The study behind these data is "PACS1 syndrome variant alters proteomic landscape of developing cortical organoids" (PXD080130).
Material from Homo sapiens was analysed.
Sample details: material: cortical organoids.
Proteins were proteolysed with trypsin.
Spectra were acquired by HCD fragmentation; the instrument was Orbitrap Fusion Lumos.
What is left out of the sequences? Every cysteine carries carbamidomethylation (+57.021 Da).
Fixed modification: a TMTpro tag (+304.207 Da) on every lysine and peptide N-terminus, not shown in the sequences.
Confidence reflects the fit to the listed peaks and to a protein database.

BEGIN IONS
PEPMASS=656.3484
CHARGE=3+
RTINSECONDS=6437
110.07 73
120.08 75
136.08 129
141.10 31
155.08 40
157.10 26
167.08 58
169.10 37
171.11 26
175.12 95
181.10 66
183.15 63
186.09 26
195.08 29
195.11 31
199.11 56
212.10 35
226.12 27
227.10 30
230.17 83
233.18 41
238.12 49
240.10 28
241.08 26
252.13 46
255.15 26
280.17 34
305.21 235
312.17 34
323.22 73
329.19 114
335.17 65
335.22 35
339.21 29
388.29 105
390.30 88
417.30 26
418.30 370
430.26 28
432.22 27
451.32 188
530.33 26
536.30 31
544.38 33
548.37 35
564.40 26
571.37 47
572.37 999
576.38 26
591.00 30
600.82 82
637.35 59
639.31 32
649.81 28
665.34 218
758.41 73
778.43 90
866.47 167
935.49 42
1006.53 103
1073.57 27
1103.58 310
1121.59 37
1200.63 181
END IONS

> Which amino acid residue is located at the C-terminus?
Arginine, i.e. R.

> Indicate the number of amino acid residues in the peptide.
It contains 16 residues.

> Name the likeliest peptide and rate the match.
LPGPPPAS[+79.9663]PIPTEGPR (secure, 99%)

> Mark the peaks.
internal PA-CO = 141.10; internal PG = 155.08; internal PA = 169.10; internal PT-CO = 171.11; y1 = 175.12; internal PT-H2O = 181.10; internal PP = 195.11; internal PT = 199.11; internal PGP = 252.13; y2-NH3 = 255.15; whole tag = 305.21; y3-NH3 = 312.17; y3 = 329.19; a1 = 390.30; b1 = 418.30; a3 = 544.38; b3 = 572.37; y12-H3PO4^2+ = 600.82; y6-NH3 = 639.31; y12^2+ = 649.81; y8 = 866.47; y9-H3PO4 = 935.49; y10-H3PO4 = 1006.53; y11-H3PO4 = 1103.58; y12-H3PO4 = 1200.63

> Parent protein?
Pecanex-like protein 3 (PCNX3, Q9H6A9), residues 1902 to 1917.

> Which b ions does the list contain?
b1 and b3.

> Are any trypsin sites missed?
Missed cleavages: none.